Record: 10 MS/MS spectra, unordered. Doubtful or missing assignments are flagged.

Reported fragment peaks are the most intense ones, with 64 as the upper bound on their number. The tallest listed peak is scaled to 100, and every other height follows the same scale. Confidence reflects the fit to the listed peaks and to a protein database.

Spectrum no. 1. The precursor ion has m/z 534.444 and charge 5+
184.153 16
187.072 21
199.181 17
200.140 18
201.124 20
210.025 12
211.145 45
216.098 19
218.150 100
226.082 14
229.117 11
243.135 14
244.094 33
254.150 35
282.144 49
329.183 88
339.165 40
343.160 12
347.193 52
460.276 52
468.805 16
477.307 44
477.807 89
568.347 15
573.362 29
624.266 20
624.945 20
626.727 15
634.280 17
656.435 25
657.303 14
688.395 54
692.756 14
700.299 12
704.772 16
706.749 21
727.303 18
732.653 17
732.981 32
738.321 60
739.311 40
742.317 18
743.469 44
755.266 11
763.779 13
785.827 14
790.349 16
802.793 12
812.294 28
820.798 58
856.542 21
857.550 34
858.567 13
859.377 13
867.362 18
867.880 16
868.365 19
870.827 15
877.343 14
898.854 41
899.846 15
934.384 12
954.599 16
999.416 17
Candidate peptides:
1. EGLGVNEVHYVDNQDC(cam)IDLIEAK + a calcium ion in place of two protons (+37.947 Da) (site open)	90%
Source protein: Unconventional myosin-VI (MYO6, Q9UM54)
Matched peaks: 187.07 is b2; 200.14 is y2-H2O; 201.12 is y2-NH3; 218.15 is y2; 282.14 is b3-H2O; 329.18 is y3-H2O; 339.17 is b4-H2O; 343.16 is int. VNE; 347.19 is y3; 460.28 is y4; 573.36 is y5; 624.27 is y15+++; 657.30 is y16+++; 688.40 is y6; 700.30 is y17+++; 727.30 is y12-H2O++; 738.32 is y18+++; 785.83 is y13++; 790.35 is y20+++; 867.36 is y14++

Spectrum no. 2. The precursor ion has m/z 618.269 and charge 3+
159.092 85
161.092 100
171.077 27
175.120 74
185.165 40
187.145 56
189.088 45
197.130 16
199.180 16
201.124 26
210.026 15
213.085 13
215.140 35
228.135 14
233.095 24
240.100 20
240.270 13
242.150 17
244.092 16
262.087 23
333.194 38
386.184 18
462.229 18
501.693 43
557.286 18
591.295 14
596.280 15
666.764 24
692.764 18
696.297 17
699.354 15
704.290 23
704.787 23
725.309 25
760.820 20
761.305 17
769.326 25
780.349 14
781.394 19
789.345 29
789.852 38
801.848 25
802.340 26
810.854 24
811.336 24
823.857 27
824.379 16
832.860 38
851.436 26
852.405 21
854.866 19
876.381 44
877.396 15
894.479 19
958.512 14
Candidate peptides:
1. TSSGLGGSTTDFLEEWK + a calcium ion in place of two protons (+37.947 Da) (site open)	90%
Source protein: PRKC apoptosis WT1 regulator protein (PAWR, Q96IZ0)
Matched peaks: 159.09 is immonium W; 161.09 is a2; 171.08 is b2-H2O; 189.09 is b2; 228.14 is int. GLG; 333.19 is y2; 462.23 is y3; 666.76 is y11-H2O++; 704.29 is y12++; 704.79 is y12++ 13C; 760.82 is y13++; 780.35 is y14-H2O++; 789.35 is y14++; 789.85 is y14++ 13C; 823.86 is y15-H2O++; 832.86 is y15++; 851.44 is y6; 876.38 is y16++

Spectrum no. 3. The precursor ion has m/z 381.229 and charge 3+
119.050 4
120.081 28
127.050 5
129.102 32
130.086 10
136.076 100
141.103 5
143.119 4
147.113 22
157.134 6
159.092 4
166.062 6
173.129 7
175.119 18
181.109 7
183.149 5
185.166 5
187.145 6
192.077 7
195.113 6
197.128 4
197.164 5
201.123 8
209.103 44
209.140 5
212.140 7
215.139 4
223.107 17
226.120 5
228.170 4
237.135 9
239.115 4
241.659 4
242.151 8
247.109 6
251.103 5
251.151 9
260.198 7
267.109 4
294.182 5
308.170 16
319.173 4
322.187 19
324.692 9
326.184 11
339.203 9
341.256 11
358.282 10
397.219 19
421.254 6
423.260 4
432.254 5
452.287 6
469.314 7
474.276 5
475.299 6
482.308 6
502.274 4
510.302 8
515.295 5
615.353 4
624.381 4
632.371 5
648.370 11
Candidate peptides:
1. KVIQYLAHVA	90%
Monoisotopic mass: 1140.6655 Da
Matched intensity: 34%
Matched peaks: 136.08 is immonium Y; 228.17 is b2; 308.17 is y3-H2O; 322.19 is int. LAH; 326.18 is y3; 341.26 is b3; 397.22 is y4; 421.25 is int. LAHV; 452.29 is b4-NH3; 469.31 is b4; 510.30 is y5; 615.35 is b5-NH3; 632.37 is b5

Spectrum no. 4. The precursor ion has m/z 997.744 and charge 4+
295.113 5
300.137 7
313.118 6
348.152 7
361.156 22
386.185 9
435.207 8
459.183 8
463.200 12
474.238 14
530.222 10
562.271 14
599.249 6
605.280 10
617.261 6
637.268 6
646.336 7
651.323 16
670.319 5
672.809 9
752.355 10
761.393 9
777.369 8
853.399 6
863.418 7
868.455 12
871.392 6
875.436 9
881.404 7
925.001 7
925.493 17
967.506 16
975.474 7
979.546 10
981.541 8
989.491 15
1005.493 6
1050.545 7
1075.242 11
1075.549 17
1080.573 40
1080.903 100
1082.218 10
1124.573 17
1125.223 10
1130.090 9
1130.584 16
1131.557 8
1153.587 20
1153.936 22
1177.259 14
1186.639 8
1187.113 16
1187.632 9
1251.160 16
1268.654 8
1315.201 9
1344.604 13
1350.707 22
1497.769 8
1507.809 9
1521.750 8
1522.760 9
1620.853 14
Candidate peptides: none found

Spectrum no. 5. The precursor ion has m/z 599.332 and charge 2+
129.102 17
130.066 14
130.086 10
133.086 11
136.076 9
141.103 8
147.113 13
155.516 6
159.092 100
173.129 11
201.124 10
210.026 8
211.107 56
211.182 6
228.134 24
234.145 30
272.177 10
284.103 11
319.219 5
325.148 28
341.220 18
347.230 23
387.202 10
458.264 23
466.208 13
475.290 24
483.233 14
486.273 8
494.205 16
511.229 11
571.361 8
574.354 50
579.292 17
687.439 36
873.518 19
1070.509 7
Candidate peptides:
1. INN(-nh3)WIVQLSK	60%
2. IN(-nh3)NWIVQLSK	15%
The fragments leave the site open.
Matched peaks, taking the likeliest candidate: 129.10 is y1-H2O; 130.09 is y1-NH3; 147.11 is y1; 159.09 is immonium W; 173.13 is int. LS-CO; 201.12 is int. LS; 211.11 is b2-NH3; 228.13 is b2; 234.15 is y2; 284.10 is int. N(-nh3)W; 325.15 is b3; 341.22 is int. IVQ; 347.23 is y3; 458.26 is y4-NH3; 475.29 is y4; 483.23 is a4; 494.21 is b4-NH3; 511.23 is b4; 574.35 is y5; 687.44 is y6; 873.52 is y7

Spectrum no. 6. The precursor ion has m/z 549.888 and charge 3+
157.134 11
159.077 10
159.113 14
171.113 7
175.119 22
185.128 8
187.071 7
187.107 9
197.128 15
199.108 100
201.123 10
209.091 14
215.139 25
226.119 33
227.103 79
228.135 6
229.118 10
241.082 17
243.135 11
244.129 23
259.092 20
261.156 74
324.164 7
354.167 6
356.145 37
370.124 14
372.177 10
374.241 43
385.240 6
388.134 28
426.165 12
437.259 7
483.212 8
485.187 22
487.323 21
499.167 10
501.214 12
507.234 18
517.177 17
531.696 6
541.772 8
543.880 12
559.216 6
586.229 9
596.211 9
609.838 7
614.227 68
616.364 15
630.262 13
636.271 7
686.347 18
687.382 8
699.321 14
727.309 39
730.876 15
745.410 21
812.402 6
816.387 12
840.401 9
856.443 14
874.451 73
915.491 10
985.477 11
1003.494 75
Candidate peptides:
1. ELEDVTESAESMNR, carrying a calcium ion in place of two protons (+37.947 Da) at an undetermined site	40%
Matched peaks: 175.12 is y1; 215.14 is a2; 243.14 is b2; 372.18 is b3; 426.17 is y11+++; 507.23 is y4; 531.70 is y9++; 543.88 is p-H2O+++

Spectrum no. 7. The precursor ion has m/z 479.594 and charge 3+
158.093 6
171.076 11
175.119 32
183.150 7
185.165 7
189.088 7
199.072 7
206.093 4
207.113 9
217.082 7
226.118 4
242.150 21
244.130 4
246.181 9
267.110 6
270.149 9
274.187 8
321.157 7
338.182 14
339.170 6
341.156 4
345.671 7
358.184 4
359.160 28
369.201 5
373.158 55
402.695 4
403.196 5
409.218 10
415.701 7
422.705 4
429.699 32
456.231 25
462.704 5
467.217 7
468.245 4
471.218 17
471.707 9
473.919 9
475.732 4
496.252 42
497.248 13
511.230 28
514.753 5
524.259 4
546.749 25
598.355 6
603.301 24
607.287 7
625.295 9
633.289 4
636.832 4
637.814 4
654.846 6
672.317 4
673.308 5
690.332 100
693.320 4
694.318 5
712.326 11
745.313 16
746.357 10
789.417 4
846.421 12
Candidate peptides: no confident match

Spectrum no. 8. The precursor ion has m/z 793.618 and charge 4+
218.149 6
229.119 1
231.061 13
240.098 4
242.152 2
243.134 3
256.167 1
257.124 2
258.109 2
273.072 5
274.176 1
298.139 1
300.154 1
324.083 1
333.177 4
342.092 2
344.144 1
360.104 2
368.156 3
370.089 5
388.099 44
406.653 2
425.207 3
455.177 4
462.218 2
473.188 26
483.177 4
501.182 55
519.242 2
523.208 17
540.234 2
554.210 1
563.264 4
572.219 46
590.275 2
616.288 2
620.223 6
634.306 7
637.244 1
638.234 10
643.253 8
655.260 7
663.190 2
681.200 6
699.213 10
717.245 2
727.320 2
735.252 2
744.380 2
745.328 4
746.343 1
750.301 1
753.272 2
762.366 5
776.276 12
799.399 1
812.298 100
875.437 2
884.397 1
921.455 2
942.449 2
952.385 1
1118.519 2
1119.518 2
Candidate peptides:
1. ALEQQVEEMKTQLEELEDELQATEDAK with an aluminium ion in place of three protons (+23.958 Da); the site is not settled	40%
Matched peaks: 218.15 is y2; 333.18 is y3; 425.21 is b4-NH3; 462.22 is y4; 563.26 is y5; 616.29 is y6-H2O; 634.31 is y6; 745.33 is y7-NH3; 762.37 is y7; 875.44 is y8; 1119.52 is y10

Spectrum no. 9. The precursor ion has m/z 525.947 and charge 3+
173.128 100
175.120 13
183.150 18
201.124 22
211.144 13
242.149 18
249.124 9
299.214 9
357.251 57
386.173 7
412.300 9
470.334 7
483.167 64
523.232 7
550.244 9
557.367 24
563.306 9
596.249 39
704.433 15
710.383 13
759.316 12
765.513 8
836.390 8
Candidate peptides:
1. SLEEIYLFSLPIK + an aluminium ion in place of three protons (+23.958 Da) (site open)	90%
Source protein: Small ribosomal subunit protein uS5 (RPS2, P15880)
Matched peaks: 173.13 is a2; 183.15 is int. LP-CO; 201.12 is b2; 211.14 is int. LP; 357.25 is y3; 470.33 is y4; 483.17 is b4; 557.37 is y5; 596.25 is b5; 704.43 is y6; 759.32 is b6

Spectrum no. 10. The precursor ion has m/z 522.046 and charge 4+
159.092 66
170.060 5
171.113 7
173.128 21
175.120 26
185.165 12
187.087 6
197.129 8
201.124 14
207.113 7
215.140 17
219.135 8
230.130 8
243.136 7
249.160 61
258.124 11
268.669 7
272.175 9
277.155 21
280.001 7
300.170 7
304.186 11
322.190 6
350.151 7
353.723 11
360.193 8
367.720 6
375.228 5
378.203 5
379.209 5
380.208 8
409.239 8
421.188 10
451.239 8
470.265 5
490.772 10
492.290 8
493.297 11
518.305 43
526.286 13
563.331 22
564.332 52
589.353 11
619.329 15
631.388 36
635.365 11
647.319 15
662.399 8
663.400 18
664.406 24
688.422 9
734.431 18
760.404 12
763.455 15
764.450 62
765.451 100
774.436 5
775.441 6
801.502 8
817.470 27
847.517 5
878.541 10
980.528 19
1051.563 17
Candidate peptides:
1. NKHAIAVIWAYWLGSKAR as its M+1 isotope	99%
Monoisotopic mass: 2083.1479 Da
Matched intensity: 39%
Source protein: Unconventional myosin-Ib (MYO1B, O43795)
Matched peaks: 159.09 is immonium W; 175.12 is y1; 322.19 is int. HAI; 367.72 is b7++; 380.21 is b3; 409.24 is y7++; 421.19 is int. WAY; 451.24 is b4; 490.77 is y8++; 518.31 is y5; 526.29 is y9++; 564.33 is b5; 619.33 is y10++; 631.39 is y6; 635.37 is b6; 734.43 is b7; 817.47 is y7; 847.52 is b8; 980.53 is y8; 1051.56 is y9

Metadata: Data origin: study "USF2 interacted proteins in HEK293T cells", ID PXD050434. In terms of species, the sample is from Homo sapiens. Experimental condition: strain: HEK293T; material: cells; genotype: overexpression of GFP-USF2; treatment: GFP-Trap pull-down (bait GFP-USF2); extract: GFP-Trap eluate. The digesting enzyme was trypsin. Instrument = Orbitrap Exploris 240; fragmentation = HCD.